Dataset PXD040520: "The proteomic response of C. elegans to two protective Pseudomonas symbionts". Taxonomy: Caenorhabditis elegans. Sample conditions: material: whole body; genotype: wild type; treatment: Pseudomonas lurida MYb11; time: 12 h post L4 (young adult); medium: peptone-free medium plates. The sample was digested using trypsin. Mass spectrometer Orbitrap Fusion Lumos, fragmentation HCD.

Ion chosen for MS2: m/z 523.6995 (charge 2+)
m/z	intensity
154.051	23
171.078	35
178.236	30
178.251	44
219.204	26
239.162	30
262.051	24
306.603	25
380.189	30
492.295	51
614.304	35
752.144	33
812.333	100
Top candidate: SM[+15.9949]FEDC[+57.0215]NK
ID confidence: about even, 60%
Annotated peaks:
154.051	23	?
171.078	35	b2-CH4SO
178.236	30	?
178.251	44	?
219.204	26	?
239.162	30	?
262.051	24	?
306.603	25	?
380.189	30	?
492.295	51	?
614.304	35	?
752.144	33	?
812.333	100	y6